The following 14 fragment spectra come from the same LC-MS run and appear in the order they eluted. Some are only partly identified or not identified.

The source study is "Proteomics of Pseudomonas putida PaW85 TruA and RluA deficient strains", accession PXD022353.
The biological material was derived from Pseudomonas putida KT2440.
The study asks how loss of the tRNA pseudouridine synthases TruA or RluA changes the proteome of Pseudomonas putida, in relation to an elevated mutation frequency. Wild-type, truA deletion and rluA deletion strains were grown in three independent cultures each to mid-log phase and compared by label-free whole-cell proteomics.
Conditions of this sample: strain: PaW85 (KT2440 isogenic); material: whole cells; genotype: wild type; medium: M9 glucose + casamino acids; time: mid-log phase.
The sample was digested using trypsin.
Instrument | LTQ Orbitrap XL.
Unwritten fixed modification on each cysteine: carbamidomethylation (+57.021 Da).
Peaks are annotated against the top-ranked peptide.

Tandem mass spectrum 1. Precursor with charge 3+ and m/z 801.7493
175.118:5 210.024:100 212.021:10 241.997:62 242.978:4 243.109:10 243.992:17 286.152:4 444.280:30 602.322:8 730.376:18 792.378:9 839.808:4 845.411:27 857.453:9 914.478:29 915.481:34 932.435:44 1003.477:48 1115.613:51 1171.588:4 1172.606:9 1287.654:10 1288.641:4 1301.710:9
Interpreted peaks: {"y1 +R": 175.118, "y5": 602.322, "y7 +GA": 730.376, "y8 +N[+0.9840]": 845.411, "y9 +S": 932.435, "y10 +A": 1003.477, "y12 +WV": 1288.641, "b11": 1115.613, "b12 +W": 1301.710, "y2-NH3": 286.152}
Top hit: AVALEPAHQVVWVASN[+0.9840]GAEAVQR
Confidence: highly likely
Modified residues: deamidation on N16; Theoretical neutral mass: 2402.2343 Da

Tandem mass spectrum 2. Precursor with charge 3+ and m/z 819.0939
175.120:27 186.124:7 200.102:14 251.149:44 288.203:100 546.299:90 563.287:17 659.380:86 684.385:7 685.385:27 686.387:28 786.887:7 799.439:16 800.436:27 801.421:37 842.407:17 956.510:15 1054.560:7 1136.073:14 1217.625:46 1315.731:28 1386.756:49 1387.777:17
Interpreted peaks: {"y1 +R": 175.120, "y5": 546.299, "y6 +I": 659.380, "y10": 1054.560, "y11 +Y": 1217.625, "b2 +GK": 186.124, "b10²⁺": 563.287, "b14²⁺": 786.887, "b15²⁺ +Q[-17.0265]": 842.407}
Top hit: GKLFVEHGQEIYNGQ[-17.0265]IIGLNSR
Confidence: less likely
Runners-up: GKLFVEHGQEIYN[-17.0265]GQIIGLNSR [less likely]
The peaks do not settle the modification site.

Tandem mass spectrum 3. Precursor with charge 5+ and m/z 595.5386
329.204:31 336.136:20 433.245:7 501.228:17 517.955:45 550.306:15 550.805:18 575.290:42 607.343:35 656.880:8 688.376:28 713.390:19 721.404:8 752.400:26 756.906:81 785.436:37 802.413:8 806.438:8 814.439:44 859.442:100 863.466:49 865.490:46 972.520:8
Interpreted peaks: {"y13²⁺": 713.390, "y14²⁺ +S": 756.906, "y15²⁺ +V": 806.438, "y16²⁺ +N": 863.466}
Top hit: GLIEARPLGQIVNVSSGQTHSLREVIAK picked at isotope +1
Confidence: about even

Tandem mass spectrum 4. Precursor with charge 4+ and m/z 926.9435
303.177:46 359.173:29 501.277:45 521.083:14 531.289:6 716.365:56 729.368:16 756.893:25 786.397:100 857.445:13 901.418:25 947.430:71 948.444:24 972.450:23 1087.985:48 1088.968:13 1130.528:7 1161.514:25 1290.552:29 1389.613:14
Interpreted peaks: {"y2 +QR": 303.177, "y4 +ID": 531.289, "y6 +GQ": 716.365, "y8 +CA": 947.430, "y19²⁺": 1087.985, "y20²⁺ +F": 1161.514, "b13-NH3²⁺": 756.893}
Top hit: EILSWLKDPATQFPDQYHSTENGVCAGQIDQR picked at isotope +1
Confidence: about even

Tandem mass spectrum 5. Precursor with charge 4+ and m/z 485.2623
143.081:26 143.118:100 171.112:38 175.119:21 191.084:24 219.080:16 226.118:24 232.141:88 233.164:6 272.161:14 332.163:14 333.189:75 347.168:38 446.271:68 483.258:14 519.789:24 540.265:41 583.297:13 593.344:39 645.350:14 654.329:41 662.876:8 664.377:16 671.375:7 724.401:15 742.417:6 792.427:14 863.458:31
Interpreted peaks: {"y1 +R": 175.119, "y2 +G": 232.141, "y3 +N[+0.9840]": 347.168, "y5 +VH": 583.297, "y6 +A": 654.329, "y10²⁺": 519.789, "b2 +SM": 219.080, "b3 +I": 332.163, "a2": 191.084, "GLT internal": 272.161}
Top hit: SMILPQMVGLTIAVHN[+0.9840]GR
Confidence: highly likely
Modified residues: deamidation on N16; Theoretical neutral mass: 1937.0227 Da

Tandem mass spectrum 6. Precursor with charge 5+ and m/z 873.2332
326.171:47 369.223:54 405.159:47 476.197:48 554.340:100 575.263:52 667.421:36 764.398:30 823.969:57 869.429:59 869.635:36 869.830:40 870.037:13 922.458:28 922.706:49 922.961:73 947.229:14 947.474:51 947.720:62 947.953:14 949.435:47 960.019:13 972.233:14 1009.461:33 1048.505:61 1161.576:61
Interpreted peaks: {"y3 +PPR": 369.223, "y5 +GK": 554.340, "y6 +L": 667.421, "y15²⁺": 823.969, "y18²⁺ +GNT": 960.019, "b3 +CPF": 405.159, "b4 +A": 476.197, "b5 +V": 575.263, "parent-NH3⁵⁺": 869.429, "PLD internal": 326.171, "parent-NH3⁵⁺ 13C": 869.635, "parent-NH3⁵⁺ 13C2": 869.830, "parent-NH3⁵⁺ 13C3": 870.037}
Top hit: CPFAVVGEATEEQHLTVSDSHFGNTPVDMPLDVLLGKPPR picked at isotope +2
Confidence: about even

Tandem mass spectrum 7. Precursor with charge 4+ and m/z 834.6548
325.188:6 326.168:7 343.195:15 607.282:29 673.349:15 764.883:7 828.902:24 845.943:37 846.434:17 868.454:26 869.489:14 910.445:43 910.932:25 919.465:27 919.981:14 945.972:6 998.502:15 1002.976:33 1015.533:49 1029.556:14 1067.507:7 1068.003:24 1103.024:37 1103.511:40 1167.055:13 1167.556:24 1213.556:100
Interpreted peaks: {"y13²⁺": 764.883, "y15²⁺ +YQ": 910.445, "y16²⁺ +A": 945.972, "y17²⁺ +N": 1002.976, "y18²⁺ +E": 1067.507, "y19²⁺ +A": 1103.024, "y20²⁺ +Q": 1167.055, "y18²⁺ 13C": 1068.003, "y20²⁺ 13C": 1167.556}
Top hit: DTPEVLAYLQAENAYQEACLADQAPLRER picked at isotope +1
Confidence: highly likely
Modified residues: only the fixed ones; Theoretical neutral mass: 3333.5936 Da

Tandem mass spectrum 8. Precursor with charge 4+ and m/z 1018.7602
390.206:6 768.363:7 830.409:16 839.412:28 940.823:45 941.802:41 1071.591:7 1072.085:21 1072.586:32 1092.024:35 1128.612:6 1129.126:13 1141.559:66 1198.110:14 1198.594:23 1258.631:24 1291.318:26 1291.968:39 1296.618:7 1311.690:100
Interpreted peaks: {"y8": 768.363, "y9 +A": 839.412, "y13": 1296.618, "y21²⁺": 1092.024, "y22²⁺ +V": 1141.559, "y23²⁺ +I": 1198.110, "y37³⁺": 1291.318, "b16-H2O²⁺": 830.409}
Top hit: TVVDGIAHIHASFNNTIVTITDRQGN[+0.9840]ALSWATSGGSGFR
Confidence: about even
Runners-up: TVVDGIAHIHASFNNTIVTITDRQ[+0.9840]GNALSWATSGGSGFR [less likely]
The peaks do not settle the modification site.

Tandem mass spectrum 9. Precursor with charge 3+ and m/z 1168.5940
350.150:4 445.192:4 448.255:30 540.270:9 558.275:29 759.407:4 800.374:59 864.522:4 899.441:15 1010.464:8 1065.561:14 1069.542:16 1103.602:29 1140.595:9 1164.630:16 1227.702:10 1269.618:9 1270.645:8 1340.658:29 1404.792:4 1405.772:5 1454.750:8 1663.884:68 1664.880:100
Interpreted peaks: {"y4": 448.255, "y11": 1227.702, "b2 +YW": 350.150, "b17²⁺": 1010.464}
Top hit: YWLGKVEDENAGHDYELIAAPLEVELVPGFK picked at isotope +2
Confidence: about even

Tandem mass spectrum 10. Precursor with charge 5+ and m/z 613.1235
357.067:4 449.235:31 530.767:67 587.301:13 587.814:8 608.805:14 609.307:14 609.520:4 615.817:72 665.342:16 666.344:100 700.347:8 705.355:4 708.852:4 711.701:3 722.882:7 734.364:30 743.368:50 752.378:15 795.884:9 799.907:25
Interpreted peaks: {"y8²⁺": 449.235, "y9²⁺ +Y": 530.767, "y10²⁺ +L": 587.301, "y11²⁺ +G": 615.817, "y12²⁺ +T": 666.344, "y13²⁺ +L": 722.882, "b10²⁺": 608.805, "b11²⁺ +I": 665.342, "b12²⁺ +S": 708.852, "b13²⁺ +S": 752.378, "b12-NH3²⁺": 700.347, "b13-H2O²⁺": 743.368, "b14-H2O²⁺": 799.907, "parent-NH3⁵⁺": 609.520, "b10²⁺ 13C": 609.307}
Top hit: IISHEEIEHQISSILTGLYSLGGHRDR picked at isotope +1
Confidence: about even
Runners-up: IITHEEIEHQVSSILTGLYSLGGHRDR picked at isotope +1 [less likely]
More than one sequence is compatible with the scan.

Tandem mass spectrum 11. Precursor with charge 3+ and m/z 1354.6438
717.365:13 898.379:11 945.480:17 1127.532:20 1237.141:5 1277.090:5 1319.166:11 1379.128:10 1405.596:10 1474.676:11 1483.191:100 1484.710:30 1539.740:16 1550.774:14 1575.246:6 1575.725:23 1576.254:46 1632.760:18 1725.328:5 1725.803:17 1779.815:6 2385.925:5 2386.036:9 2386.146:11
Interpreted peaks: {"y8": 898.379, "y10 +TK": 1127.532, "y12 +YD": 1405.596, "y14 +NI": 1632.760, "y15 +F": 1779.815, "y22²⁺": 1277.090, "y26²⁺": 1483.191, "y27²⁺ +L": 1539.740, "y28²⁺ +A": 1575.246, "y30²⁺ +NW": 1725.328, "y26-NH3²⁺": 1474.676}
Top hit: YYANVNWALPISDNQGLVFDFNIYDTKSEGSAEYR picked at isotope +2
Confidence: more likely than not
Runners-up: YYANVN[+0.9840]WALPISDNQGLVFDFNIYDTKSEGSAEYR picked at isotope +1 [less likely]
Deamidation and a 13C precursor both add about 1 Da.

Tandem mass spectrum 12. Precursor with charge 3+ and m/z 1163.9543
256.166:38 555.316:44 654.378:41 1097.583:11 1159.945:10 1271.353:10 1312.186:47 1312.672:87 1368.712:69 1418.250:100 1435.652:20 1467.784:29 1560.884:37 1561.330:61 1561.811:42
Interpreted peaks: {"y23²⁺": 1312.186, "y24²⁺ +L": 1368.712, "y25²⁺ +V": 1418.250, "y26²⁺ +V": 1467.784, "y30³⁺": 1097.583, "b3 +VVG": 256.166, "b6 +IDA": 555.316, "b7 +V": 654.378}
Top hit: VVGIDAVVLSTQHNPEVSQKDLQEAVMELIVK picked at isotope +1
Confidence: about even

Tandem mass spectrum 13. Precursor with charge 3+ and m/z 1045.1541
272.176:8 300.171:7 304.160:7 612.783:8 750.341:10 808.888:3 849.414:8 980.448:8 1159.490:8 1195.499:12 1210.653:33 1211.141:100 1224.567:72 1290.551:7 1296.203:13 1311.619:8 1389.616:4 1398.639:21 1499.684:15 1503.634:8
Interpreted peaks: {"y7": 750.341, "y8 +V": 849.414, "y9 +M": 980.448, "y11 +PF": 1224.567, "y11²⁺": 612.783, "y12 +S": 1311.619, "y13 +S": 1398.639, "y14 +T": 1499.684, "b2 +WL": 300.171, "b10": 1159.490, "a2": 272.176}
Top hit: WLFDGPEGQEM[+15.9949]VNITSSPFMVNTADAMK picked at isotope +2
Confidence: highly likely
Modified residues: oxidation on M11; Theoretical neutral mass: 3130.4086 Da

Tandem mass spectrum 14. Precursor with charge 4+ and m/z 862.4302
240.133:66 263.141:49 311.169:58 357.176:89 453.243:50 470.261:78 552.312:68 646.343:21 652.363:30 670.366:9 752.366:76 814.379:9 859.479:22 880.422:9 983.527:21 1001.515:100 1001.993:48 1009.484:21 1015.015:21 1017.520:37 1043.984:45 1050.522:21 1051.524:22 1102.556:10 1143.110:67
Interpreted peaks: {"y6": 752.366, "y7 +Q": 880.422, "y8 +E": 1009.484, "b4": 357.176, "b5 +I": 470.261, "b7 +IS": 670.366, "b7-H2O": 652.363}
Top hit: DVAAIISELEKQFPGVPEVADDIEQFMEVAR picked at isotope +1
Confidence: about even
Runners-up: DVAAIISELEQQFPGVPEVADDIEQFMEVAR picked at isotope +1 [less likely]
More than one sequence is compatible with the scan.